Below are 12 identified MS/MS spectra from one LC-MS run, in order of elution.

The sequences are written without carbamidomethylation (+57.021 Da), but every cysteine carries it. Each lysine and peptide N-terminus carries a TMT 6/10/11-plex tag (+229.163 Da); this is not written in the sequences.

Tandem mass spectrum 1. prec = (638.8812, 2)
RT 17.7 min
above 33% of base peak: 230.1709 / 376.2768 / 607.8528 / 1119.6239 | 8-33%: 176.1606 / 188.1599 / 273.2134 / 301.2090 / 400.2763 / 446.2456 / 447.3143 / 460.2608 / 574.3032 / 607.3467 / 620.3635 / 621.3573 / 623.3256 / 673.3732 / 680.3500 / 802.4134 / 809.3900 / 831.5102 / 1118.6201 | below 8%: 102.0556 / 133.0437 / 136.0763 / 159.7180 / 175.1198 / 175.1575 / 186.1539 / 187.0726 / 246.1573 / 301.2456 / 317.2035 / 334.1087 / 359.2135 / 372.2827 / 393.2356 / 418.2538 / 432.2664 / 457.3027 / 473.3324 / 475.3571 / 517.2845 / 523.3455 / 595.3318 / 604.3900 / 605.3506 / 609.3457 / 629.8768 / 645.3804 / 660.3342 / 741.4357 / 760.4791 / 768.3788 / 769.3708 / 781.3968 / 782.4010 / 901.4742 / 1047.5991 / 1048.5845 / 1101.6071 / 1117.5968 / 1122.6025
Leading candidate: SEAGVEVK
Est. probability: 99%
Also possible: -
Mods: only the fixed ones
Calculated mass: 1275.7440 Da
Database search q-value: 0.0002
Ion assignments:
- E immonium, 102.0556
- whole tag, 230.1709
- b1, 317.2035
- y1, 376.2768
- a2, 418.2538
- b2, 446.2456
- b3, 517.2845
- b4, 574.3032
- y3, 604.3900
- parent-18^2+, 629.8768
- a5, 645.3804
- b5, 673.3732
- y5, 760.4791
- b6, 802.4134
- y6, 831.5102
- b7, 901.4742

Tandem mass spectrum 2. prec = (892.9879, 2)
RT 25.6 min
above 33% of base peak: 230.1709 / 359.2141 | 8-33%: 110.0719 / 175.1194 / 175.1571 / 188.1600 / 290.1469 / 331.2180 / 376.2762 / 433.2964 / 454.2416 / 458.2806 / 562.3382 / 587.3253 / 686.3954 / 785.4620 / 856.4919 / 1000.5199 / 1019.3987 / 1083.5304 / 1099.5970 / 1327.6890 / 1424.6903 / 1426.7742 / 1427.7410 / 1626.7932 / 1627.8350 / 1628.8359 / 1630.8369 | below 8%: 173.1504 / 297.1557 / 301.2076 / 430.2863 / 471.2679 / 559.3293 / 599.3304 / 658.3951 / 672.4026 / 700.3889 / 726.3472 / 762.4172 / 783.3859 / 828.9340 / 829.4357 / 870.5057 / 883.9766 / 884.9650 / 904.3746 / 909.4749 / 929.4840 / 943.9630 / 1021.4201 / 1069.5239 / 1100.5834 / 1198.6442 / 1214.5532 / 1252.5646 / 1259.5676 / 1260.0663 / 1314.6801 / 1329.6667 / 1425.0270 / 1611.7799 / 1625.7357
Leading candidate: EVEVVASTAAGAPAQR
Est. probability: 99%
Also possible: -
Mods: only the fixed ones
Calculated mass: 1783.9631 Da
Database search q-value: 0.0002
Ion assignments:
- y1, 175.1194
- whole tag, 230.1709
- int. PAQ, 297.1557
- a1, 331.2180
- b1, 359.2141
- a2, 430.2863
- y4-17, 454.2416
- b2, 458.2806
- y4, 471.2679
- a3, 559.3293
- b3, 587.3253
- y6, 599.3304
- a4, 658.3951
- b4, 686.3954
- b5, 785.4620
- b6, 856.4919
- parent-18^2+, 883.9766
- y10, 929.4840
- y11, 1000.5199
- y12, 1099.5970
- y13, 1198.6442
- y14, 1327.6890
- y15, 1426.7742

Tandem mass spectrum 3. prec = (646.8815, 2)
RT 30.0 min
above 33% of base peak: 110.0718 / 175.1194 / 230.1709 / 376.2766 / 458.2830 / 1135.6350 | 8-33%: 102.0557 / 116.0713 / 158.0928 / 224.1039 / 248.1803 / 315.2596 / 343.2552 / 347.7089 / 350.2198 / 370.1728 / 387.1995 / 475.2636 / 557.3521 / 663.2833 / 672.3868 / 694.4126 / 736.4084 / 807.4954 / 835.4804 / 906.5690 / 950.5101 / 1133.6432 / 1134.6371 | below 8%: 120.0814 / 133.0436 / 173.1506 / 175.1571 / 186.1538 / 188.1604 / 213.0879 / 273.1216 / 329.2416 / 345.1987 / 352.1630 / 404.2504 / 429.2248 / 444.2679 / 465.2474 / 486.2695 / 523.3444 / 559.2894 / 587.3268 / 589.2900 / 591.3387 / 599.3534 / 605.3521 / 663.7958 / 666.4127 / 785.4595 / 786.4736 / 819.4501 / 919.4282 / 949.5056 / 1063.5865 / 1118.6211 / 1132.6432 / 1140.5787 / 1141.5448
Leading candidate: IDVHLVPDR
Est. probability: 99%
Also possible: -
Mods: only the fixed ones
Calculated mass: 1291.7451 Da
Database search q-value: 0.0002
Ion assignments:
- H immonium, 110.0718
- y1-17, 158.0928
- y1, 175.1194
- int. PD, 213.0879
- whole tag, 230.1709
- y2-17, 273.1216
- a1, 315.2596
- b1, 343.2552
- b4^2+, 347.7089
- int. VHL, 350.2198
- int. DVH, 352.1630
- y3-17, 370.1728
- y3, 387.1995
- b5^2+, 404.2504
- b2, 458.2830
- int. DVHL, 465.2474
- y4, 486.2695
- b3, 557.3521
- y5, 599.3534
- a4, 666.4127
- b4, 694.4126
- y6, 736.4084
- b5, 807.4954
- y7, 835.4804
- b6, 906.5690
- y8, 950.5101

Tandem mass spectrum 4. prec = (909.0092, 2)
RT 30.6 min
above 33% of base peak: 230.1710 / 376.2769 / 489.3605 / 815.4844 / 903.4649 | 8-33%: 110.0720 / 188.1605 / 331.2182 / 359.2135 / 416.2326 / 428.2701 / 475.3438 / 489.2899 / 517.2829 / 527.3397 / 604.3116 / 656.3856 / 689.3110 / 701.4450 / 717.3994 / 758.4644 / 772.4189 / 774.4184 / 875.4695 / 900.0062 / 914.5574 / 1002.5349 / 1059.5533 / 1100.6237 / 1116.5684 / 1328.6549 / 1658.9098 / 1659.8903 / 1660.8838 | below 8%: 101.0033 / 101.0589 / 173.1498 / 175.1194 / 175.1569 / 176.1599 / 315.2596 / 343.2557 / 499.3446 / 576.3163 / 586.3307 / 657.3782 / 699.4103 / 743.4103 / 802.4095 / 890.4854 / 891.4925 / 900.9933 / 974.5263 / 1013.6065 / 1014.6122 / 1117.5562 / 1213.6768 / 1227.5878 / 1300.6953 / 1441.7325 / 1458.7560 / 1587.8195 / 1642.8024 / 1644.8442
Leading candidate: EGTSLGEVGGPDLK
Est. probability: 99%
Also possible: -
Mods: only the fixed ones
Calculated mass: 1815.9984 Da
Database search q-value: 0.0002
Ion assignments:
- whole tag, 230.1710
- a1, 331.2182
- b1, 359.2135
- y1, 376.2769
- b2, 416.2326
- a3, 489.2899
- y2, 489.3605
- b3, 517.2829
- a4, 576.3163
- b4, 604.3116
- y4, 701.4450
- b5, 717.3994
- y5, 758.4644
- b6, 774.4184
- y6, 815.4844
- a7, 875.4695
- parent-18^2+, 900.0062
- b7, 903.4649
- y7, 914.5574
- b8, 1002.5349
- b9, 1059.5533
- y9, 1100.6237
- b10, 1116.5684
- b12, 1328.6549
- b13, 1441.7325

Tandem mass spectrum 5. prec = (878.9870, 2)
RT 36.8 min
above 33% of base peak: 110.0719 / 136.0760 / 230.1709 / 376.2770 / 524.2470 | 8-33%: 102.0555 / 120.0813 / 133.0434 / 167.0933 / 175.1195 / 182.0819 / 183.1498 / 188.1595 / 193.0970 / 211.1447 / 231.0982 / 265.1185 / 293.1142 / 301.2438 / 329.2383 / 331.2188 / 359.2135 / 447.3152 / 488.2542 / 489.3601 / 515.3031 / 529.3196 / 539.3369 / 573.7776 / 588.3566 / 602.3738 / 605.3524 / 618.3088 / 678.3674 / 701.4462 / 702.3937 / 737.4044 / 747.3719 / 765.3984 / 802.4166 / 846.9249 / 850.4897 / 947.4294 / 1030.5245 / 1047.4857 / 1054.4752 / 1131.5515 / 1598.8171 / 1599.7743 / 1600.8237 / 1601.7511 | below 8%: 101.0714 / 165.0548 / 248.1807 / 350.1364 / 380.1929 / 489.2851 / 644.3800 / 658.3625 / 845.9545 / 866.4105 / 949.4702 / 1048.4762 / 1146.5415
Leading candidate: EQMEAEIAHLK
Est. probability: 99%
Also possible: -
Mods: only the fixed ones
Calculated mass: 1755.9595 Da
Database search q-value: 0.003
Ion assignments:
- Q immonium, 101.0714
- E immonium, 102.0555
- H immonium, 110.0719
- whole tag, 230.1709
- a1, 331.2188
- b1, 359.2135
- y1, 376.2770
- y2, 489.3601
- b3, 618.3088
- b6, 947.4294
- b8, 1131.5515

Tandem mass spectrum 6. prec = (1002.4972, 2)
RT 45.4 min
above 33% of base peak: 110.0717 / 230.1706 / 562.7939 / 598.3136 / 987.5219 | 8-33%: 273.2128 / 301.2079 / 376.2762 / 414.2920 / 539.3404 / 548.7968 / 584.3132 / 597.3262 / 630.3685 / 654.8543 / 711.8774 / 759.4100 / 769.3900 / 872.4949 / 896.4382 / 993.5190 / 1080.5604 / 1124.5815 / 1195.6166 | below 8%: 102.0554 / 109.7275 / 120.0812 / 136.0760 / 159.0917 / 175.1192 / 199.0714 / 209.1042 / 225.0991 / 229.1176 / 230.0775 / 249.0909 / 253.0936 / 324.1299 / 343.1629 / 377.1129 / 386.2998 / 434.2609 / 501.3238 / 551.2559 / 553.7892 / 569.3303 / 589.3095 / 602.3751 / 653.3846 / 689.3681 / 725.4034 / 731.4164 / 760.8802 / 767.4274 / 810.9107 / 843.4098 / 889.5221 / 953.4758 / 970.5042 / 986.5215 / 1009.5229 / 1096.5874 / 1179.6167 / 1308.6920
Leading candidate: AISEELDHALNDM(+15.99)TSI
Est. probability: 99%
Also possible: -
Mods: oxidation on M13
Calculated mass: 2002.9720 Da
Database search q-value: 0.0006
Ion assignments:
- E immonium, 102.0554
- H immonium, 110.0717
- int. HA, 209.1042
- int. DH-28, 225.0991
- int. LD, 229.1176
- int. ND, 230.0775
- whole tag, 230.1706
- int. M(+15.99)T, 249.0909
- int. DH, 253.0936
- a1, 273.2128
- b1, 301.2079
- int. DHA, 324.1299
- int. LND, 343.1629
- int. NDM(+15.99), 377.1129
- a2, 386.2998
- b2, 414.2920
- b3, 501.3238
- b8-18^2+, 553.7892
- b8^2+, 562.7939
- b9-18^2+, 589.3095
- b9^2+, 598.3136
- a4, 602.3751
- b4, 630.3685
- b10^2+, 654.8543
- b11^2+, 711.8774
- a5, 731.4164
- b5, 759.4100
- b12-17^2+, 760.8802
- b12^2+, 769.3900
- b6, 872.4949
- y9-64, 953.4758
- b7, 987.5219
- a8, 1096.5874
- b8, 1124.5815
- b9, 1195.6166
- b10, 1308.6920

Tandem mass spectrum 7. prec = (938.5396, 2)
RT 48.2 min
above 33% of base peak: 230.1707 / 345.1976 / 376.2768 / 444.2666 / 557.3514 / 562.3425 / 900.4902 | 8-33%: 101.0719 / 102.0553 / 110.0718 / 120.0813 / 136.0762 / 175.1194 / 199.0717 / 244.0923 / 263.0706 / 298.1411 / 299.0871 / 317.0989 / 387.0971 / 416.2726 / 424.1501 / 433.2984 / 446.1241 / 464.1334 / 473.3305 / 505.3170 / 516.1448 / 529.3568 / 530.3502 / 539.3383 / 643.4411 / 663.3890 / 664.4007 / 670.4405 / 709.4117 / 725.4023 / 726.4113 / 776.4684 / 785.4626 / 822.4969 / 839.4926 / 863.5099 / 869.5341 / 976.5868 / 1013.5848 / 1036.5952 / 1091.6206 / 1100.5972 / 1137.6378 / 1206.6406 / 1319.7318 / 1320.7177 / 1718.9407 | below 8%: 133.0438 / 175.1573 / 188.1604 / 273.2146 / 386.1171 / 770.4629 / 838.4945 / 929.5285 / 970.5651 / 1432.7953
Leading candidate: DVILDDLSLTGEK
Est. probability: 99%
Also possible: -
Mods: only the fixed ones
Calculated mass: 1875.0607 Da
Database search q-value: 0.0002
Ion assignments:
- E immonium, 102.0553
- whole tag, 230.1707
- b1, 345.1976
- y1, 376.2768
- a2, 416.2726
- b2, 444.2666
- y2, 505.3170
- a3, 529.3568
- b3-18, 539.3383
- b3, 557.3514
- y3, 562.3425
- y4, 663.3890
- b4, 670.4405
- y5, 776.4684
- b5, 785.4626
- y6, 863.5099
- b6, 900.4902
- parent-18^2+, 929.5285
- y7, 976.5868
- b7, 1013.5848
- y8, 1091.6206
- b8, 1100.5972
- y9, 1206.6406
- y10, 1319.7318
- y11, 1432.7953

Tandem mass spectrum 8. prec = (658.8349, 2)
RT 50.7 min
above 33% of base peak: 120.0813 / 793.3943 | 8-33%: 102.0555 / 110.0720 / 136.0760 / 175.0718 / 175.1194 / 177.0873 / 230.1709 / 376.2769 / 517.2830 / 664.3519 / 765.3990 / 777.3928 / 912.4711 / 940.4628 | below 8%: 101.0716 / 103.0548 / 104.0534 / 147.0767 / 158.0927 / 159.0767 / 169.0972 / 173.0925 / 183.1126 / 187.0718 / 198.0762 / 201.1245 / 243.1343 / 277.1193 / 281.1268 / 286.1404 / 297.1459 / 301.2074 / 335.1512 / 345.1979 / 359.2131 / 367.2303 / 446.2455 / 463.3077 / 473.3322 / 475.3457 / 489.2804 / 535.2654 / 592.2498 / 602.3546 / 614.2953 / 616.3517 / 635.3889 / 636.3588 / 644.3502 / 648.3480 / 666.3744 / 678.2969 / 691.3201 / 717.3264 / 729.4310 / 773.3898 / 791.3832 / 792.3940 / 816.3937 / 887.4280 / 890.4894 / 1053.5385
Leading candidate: ESAFEFLSSA
Est. probability: 99%
Also possible: -
Mods: only the fixed ones
Calculated mass: 1315.6499 Da
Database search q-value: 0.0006
Ion assignments:
- E immonium, 102.0555
- F immonium, 120.0813
- int. SS-28, 147.0767
- y2-18, 159.0767
- int. SS, 175.0718
- y2, 177.0873
- int. LS-18, 183.1126
- int. LS, 201.1245
- whole tag, 230.1709
- int. FE, 277.1193
- b1, 359.2131
- b2, 446.2455
- b3, 517.2830
- a4, 636.3588
- b4, 664.3519
- a5, 765.3990
- b5, 793.3943
- a6, 912.4711
- b6, 940.4628
- b7, 1053.5385

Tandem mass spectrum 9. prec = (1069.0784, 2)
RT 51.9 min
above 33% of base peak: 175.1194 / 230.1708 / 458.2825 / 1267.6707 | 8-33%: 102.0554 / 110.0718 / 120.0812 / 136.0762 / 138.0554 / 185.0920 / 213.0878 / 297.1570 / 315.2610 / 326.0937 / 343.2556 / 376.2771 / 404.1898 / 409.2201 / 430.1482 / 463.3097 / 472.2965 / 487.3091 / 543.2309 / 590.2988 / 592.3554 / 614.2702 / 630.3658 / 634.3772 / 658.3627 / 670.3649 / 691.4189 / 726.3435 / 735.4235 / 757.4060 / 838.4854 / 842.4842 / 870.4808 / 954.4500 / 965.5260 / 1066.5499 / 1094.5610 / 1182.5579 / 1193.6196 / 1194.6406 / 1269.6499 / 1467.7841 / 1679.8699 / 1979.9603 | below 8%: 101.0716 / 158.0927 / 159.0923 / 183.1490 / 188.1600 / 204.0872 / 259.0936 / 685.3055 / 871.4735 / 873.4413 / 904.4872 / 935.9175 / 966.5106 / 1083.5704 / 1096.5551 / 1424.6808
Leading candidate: LDPDSIPSPIQVIENDR
Est. probability: 99%
Also possible: -
Mods: only the fixed ones
Calculated mass: 2136.1266 Da
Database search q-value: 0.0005
Ion assignments:
- Q immonium, 101.0716
- E immonium, 102.0554
- y1-17, 158.0927
- y1, 175.1194
- whole tag, 230.1708
- a1, 315.2610
- b1, 343.2556
- y3, 404.1898
- b2, 458.2825
- b4, 670.3649
- a6, 842.4842
- b6, 870.4808
- y7, 873.4413
- y9-17, 1066.5499
- y11, 1267.6707
- y13, 1467.7841
- y15, 1679.8699

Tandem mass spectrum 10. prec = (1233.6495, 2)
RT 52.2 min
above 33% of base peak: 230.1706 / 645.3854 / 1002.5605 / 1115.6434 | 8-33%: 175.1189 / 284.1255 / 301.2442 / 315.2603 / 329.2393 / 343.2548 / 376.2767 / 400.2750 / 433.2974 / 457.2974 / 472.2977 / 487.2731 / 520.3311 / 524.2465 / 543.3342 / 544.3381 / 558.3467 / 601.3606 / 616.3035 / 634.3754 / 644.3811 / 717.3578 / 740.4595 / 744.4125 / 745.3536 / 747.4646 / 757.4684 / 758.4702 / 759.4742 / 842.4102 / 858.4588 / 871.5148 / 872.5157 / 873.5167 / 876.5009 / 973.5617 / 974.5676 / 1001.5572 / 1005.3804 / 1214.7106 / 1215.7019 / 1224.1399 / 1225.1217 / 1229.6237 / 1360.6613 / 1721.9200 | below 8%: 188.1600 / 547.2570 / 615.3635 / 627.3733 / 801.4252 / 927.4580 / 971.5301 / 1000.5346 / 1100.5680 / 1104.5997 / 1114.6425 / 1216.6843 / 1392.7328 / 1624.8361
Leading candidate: GAEEEPPPPLQAVLVADSFDR
Est. probability: 90%
Also possible: -
Mods: only the fixed ones
Calculated mass: 2465.2641 Da
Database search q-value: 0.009
Ion assignments:
- y1, 175.1189
- whole tag, 230.1706
- b3, 487.2731
- y4, 524.2465
- a5, 717.3578
- b5, 745.3536
- b6, 842.4102
- parent-17^2+, 1225.1217
- y16, 1721.9200

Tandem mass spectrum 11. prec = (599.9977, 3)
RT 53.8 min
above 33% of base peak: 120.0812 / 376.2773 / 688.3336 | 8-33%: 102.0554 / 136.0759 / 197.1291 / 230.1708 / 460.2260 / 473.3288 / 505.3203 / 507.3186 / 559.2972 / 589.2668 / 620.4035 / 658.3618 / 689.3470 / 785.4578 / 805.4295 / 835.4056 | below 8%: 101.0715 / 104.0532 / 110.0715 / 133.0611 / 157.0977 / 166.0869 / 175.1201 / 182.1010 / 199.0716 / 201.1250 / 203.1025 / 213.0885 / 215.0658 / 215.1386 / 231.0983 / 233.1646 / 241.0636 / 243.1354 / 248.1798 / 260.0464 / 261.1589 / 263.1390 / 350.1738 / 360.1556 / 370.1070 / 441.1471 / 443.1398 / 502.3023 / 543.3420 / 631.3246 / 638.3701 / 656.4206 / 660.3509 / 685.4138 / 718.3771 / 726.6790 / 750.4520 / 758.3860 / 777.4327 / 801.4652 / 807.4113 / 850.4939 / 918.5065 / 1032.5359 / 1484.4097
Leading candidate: EDDVFLTELMK
Est. probability: 99%
Also possible: -
Mods: only the fixed ones
Calculated mass: 1796.9636 Da
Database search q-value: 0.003
Ion assignments:
- E immonium, 102.0554
- M immonium, 104.0532
- F immonium, 120.0812
- int. LT-18, 197.1291
- int. TE-28, 203.1025
- int. TE-18, 213.0885
- int. LT, 215.1386
- whole tag, 230.1708
- int. TE, 231.0983
- int. FL-28, 233.1646
- int. EL, 243.1354
- int. FL, 261.1589
- y1, 376.2773
- y2, 507.3186
- b3, 589.2668
- y3, 620.4035
- b4, 688.3336
- a5, 807.4113
- b5, 835.4056
- y5, 850.4939

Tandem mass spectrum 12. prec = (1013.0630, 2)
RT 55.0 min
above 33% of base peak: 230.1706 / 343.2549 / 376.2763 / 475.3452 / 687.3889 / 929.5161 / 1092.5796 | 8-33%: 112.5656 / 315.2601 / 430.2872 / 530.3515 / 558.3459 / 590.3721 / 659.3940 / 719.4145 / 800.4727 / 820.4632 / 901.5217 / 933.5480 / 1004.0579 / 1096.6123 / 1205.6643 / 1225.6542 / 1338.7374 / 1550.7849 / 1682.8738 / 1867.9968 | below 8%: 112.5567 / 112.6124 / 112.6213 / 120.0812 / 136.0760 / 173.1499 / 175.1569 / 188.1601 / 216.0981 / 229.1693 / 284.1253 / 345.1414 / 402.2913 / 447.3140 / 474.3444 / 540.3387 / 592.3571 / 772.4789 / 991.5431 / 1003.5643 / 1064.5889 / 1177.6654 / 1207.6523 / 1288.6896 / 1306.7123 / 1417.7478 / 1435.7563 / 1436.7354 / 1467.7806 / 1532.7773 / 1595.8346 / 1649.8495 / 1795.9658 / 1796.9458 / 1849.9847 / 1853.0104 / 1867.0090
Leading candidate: LSQELEYLTEDVK
Est. probability: 99%
Also possible: -
Mods: only the fixed ones
Calculated mass: 2024.1083 Da
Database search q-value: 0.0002
Ion assignments:
- Y immonium, 136.0760
- int. SQ, 216.0981
- whole tag, 230.1706
- a1, 315.2601
- b1, 343.2549
- int. SQE, 345.1414
- y1, 376.2763
- a2, 402.2913
- b2, 430.2872
- y2, 475.3452
- a3, 530.3515
- b3-18, 540.3387
- b3, 558.3459
- y3, 590.3721
- a4, 659.3940
- b4, 687.3889
- y4, 719.4145
- a5, 772.4789
- b5, 800.4727
- y5, 820.4632
- a6, 901.5217
- b6, 929.5161
- y6, 933.5480
- parent-18^2+, 1004.0579
- a7, 1064.5889
- b7, 1092.5796
- y7, 1096.6123
- a8, 1177.6654
- b8, 1205.6643
- y8-18, 1207.6523
- y8, 1225.6542
- b9-18, 1288.6896
- b9, 1306.7123
- y9, 1338.7374
- b10-18, 1417.7478
- b10, 1435.7563
- y10, 1467.7806
- b11-18, 1532.7773
- b11, 1550.7849
- y11, 1595.8346
- b12, 1649.8495
- y12, 1682.8738

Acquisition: The origin of the sample is Homo sapiens. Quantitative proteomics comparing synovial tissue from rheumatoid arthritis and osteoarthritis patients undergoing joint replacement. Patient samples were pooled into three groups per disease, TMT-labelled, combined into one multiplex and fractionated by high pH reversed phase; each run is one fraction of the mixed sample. Synovial tissue lysed in SDT buffer (SDS, Tris, DTT), trypsin digestion, TMT labelling, high pH reversed-phase fractionation into fractions, LC-MS/MS on Q Exactive. The sample: run type: fraction series; material: synovial tissue; mixed groups: rheumatoid arthritis pools and osteoarthritis pools; extract: high pH reversed-phase peptide fraction. Proteins were cut into peptides with trypsin. Spectra from Q Exactive, fragmentation method HCD.